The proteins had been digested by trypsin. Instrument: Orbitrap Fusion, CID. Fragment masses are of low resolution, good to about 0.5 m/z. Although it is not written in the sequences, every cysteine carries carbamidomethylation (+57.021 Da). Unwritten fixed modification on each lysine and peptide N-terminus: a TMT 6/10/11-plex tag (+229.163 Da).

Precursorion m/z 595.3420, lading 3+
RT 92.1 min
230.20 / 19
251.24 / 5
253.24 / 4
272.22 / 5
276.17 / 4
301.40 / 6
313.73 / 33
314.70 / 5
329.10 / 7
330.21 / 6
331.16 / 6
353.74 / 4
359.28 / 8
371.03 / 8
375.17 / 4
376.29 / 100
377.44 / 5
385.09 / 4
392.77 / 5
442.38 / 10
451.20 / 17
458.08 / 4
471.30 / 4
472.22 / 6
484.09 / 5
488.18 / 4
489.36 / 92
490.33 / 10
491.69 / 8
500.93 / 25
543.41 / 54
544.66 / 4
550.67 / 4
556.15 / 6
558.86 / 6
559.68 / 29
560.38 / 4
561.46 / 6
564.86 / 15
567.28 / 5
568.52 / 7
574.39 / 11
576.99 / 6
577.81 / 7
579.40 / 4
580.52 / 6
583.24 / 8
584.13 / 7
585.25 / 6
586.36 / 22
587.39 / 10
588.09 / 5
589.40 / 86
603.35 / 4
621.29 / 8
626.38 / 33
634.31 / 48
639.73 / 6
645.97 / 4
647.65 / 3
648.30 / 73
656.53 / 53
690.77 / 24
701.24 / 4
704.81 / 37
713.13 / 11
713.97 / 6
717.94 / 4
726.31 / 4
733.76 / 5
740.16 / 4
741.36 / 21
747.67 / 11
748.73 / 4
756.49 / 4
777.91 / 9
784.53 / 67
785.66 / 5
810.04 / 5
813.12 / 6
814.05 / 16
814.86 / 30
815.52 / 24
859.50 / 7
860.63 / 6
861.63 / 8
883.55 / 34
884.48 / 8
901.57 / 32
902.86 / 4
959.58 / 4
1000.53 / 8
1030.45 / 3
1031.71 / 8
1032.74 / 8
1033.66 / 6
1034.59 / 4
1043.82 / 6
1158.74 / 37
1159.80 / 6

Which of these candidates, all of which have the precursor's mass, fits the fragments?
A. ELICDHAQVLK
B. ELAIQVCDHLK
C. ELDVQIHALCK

Candidate B.

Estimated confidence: 0.99
Peak labels:
| m/z | ion |
|---|---|
| 313.73 | y3++ |
| 359.28 | b1 |
| 376.29 | y1 |
| 377.44 | y1 isotope |
| 442.38 | b6++ or y5-H2O++ |
| 451.20 | y5++ |
| 489.36 | y2 |
| 490.33 | y2 isotope |
| 500.93 | y6++ |
| 543.41 | b3 |
| 564.86 | y7++ |
| 589.40 | p-H2O+++ |
| 621.29 | y8++ |
| 626.38 | y3 |
| 648.30 | b9++ |
| 656.53 | b4 |
| 704.81 | b10++ |
| 741.36 | y4 |
| 784.53 | b5 |
| 785.66 | b5 isotope |
| 883.55 | b6 |
| 884.48 | b6 isotope |
| 901.57 | y5 |
| 1000.53 | y6 |
| 1158.74 | b8 |
| 1159.80 | b8 isotope |